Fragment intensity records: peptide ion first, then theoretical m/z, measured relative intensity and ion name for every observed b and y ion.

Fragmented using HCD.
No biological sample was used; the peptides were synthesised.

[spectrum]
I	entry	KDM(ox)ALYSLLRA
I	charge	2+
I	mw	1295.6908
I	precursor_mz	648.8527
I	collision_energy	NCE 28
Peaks
[1168.60,48] = y10
[1053.58,28] = y9
[1051.55,4] = b9
[938.47,8] = b8
[906.54,50] = y8
[835.50,57] = y7
[738.35,11] = b6
[722.42,100] = y6
[604.33,30] = b10++
[575.29,24] = b5
[559.36,46] = y5
[527.29,3] = y9++
[472.32,13] = y4
[462.20,14] = b4
[391.16,11] = b3
[359.24,12] = y3
[246.16,11] = y2
[244.13,23] = b2

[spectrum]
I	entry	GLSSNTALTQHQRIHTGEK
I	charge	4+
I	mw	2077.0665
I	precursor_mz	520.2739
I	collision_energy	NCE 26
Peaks
[1105.59,12] = y9
[968.53,17] = y8
[873.46,12] = b16++
[867.46,33] = y15++
[810.43,46] = y14++
[759.91,83] = y13++
[754.40,10] = b14++
[724.39,100] = y12++
[684.37,12] = y6
[667.85,90] = y11++
[636.66,35] = y17+++
[617.33,25] = y10++
[571.28,21] = y5
[553.30,92] = y9++
[540.63,6] = y14+++
[506.94,8] = y13+++
[484.77,10] = y8++
[483.26,19] = y12+++
[434.22,40] = y4
[333.18,17] = y3
[258.14,15] = b3
[171.11,73] = b2
[147.11,52] = y1

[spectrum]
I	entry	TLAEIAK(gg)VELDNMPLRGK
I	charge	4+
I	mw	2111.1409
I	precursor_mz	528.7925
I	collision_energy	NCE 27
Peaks
[1043.57,5] = y9
[930.48,7] = y8
[913.99,6] = y15++
[849.47,60] = y14++
[841.48,11] = b7
[815.46,8] = y7
[792.93,80] = y13++
[757.41,34] = y12++
[701.41,9] = y6
[671.04,9] = y17+++
[636.34,65] = y11++
[633.34,100] = y16+++
[609.66,8] = y15+++
[599.34,9] = b6
[586.81,47] = y10++
[570.37,79] = y5
[566.65,41] = y14+++
[528.96,28] = y13+++
[528.30,50] = b5
[522.29,29] = y9++
[505.28,8] = y12+++
[465.74,10] = y8++
[415.22,14] = b4
[408.23,15] = y7++
[286.18,14] = b3
[285.69,14] = y5++
[215.14,66] = b2
[204.13,3] = y2
[147.11,5] = y1

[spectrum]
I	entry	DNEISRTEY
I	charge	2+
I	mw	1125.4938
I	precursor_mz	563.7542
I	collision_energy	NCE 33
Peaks
[945.43,11] = b8
[897.43,38] = y7
[768.39,55] = y6
[715.34,4] = b6
[655.30,100] = y5
[568.27,8] = y4
[472.20,1] = b4
[412.17,1] = y3
[359.12,28] = b3
[230.08,41] = b2
[182.08,31] = y1

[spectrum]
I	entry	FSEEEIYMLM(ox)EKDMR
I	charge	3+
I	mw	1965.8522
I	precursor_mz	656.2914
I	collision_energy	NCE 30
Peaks
[1232.55,28] = y9
[1069.48,18] = y8
[938.44,27] = y7
[910.40,41] = y14++
[866.88,30] = y13++
[825.36,24] = y6
[802.36,36] = y12++
[737.84,25] = y11++
[678.32,17] = y5
[673.32,33] = y10++
[616.78,57] = y9++
[535.25,25] = y8++
[469.73,14] = y7++
[421.19,7] = y3
[364.15,5] = b3
[306.16,100] = y2
[235.11,32] = b2
[175.12,18] = y1

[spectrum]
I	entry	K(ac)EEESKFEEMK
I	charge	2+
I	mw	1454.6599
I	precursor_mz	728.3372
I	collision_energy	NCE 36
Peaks
[1285.56,16] = y10
[1178.52,4] = b9
[1156.52,30] = y9
[1049.48,5] = b8
[1027.48,18] = y8
[920.44,4] = b7
[898.43,35] = y7
[811.40,14] = y6
[683.31,48] = y5
[645.27,5] = b5
[558.24,24] = b4
[536.24,23] = y4
[429.20,50] = b3
[407.20,15] = y3
[300.16,100] = b2
[278.15,63] = y2
[147.11,91] = y1

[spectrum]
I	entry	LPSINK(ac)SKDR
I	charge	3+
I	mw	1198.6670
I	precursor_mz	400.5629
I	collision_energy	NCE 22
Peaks
[789.42,3] = y6
[543.80,100] = y9++
[505.27,2] = y4
[495.27,60] = y8++
[451.76,6] = y7++
[395.21,5] = y6++
[211.14,5] = b2
[175.12,2] = y1